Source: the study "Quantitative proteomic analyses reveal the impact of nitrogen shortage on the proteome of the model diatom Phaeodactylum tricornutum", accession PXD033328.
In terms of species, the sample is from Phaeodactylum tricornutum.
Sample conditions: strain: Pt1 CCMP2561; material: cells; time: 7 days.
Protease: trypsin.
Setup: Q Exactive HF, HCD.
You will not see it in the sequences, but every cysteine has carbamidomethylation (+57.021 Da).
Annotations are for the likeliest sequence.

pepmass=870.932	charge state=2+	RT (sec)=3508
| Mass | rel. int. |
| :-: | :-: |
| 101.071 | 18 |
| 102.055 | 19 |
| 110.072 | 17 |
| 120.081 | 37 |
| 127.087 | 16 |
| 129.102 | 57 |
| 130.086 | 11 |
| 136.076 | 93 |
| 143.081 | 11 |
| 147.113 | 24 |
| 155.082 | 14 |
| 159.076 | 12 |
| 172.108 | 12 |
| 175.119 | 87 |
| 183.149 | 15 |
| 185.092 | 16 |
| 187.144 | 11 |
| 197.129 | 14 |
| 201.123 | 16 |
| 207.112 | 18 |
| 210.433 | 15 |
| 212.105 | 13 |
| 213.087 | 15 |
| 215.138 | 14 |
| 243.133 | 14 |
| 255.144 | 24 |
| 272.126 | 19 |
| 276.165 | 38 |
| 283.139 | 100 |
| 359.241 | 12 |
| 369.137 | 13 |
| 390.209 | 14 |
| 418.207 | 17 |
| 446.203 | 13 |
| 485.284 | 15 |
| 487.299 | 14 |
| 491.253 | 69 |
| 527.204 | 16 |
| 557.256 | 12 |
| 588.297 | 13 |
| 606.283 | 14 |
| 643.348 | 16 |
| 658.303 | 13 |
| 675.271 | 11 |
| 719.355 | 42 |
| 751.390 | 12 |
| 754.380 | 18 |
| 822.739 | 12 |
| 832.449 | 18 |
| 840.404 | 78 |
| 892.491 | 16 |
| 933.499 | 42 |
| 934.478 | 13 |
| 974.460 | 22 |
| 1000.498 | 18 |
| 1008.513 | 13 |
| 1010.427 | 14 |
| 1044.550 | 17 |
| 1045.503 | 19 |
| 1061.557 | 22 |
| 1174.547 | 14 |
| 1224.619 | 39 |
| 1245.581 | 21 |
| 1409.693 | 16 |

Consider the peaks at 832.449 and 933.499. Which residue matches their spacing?
The spacing of 101.050 matches threonine (T), whose residue mass is 101.048.

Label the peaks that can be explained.
- imm(Q), 101.071
- imm(Y), 136.076
- y1, 175.119
- a2, 207.112
- internal-PGQ, 283.139
- y4, 390.209
- internal-YPGQ, 446.203
- y5, 491.253
- y6, 606.283
- y8, 832.449
- y9, 933.499
- y10, 1061.557
- y11, 1224.619
- y13, 1409.693

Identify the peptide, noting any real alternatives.
AYPGQYQTLLDTGTGR (confidence 99%)